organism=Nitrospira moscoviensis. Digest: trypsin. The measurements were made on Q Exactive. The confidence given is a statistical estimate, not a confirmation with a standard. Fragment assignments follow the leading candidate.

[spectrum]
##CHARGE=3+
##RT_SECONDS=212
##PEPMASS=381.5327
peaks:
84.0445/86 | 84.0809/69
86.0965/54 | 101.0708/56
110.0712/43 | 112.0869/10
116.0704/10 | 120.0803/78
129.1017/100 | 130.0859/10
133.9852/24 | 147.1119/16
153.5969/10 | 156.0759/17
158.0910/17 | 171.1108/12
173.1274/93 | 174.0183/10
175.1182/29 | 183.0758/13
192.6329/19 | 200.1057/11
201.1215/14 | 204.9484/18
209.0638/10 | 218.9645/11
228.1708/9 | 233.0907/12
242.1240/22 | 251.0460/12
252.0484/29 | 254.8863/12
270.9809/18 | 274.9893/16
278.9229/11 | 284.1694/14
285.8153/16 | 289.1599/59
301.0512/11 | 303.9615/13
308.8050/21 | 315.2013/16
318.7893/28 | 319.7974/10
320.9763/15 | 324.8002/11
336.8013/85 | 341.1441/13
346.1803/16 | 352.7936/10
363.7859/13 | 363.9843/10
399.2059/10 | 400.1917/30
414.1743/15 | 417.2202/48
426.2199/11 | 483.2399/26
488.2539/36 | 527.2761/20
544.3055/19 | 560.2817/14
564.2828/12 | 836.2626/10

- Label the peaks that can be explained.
  84.0445: imm(Q-NH3)
84.0809: imm(K-NH3)
101.0708: imm(Q)
112.0869: imm(R-NH3)
158.0910: y1-NH3
175.1182: y1
228.1708: b2
289.1599: y3
315.2013: b3
399.2059: y4-H2O
400.1917: y4-NH3
417.2202: y4
488.2539: y5
527.2761: b5

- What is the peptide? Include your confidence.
  - KVSPDQAQGGR, probability 99%

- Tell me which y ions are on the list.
  y1, y3, y4 and y5.

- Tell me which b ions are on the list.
  b2, b3 and b5.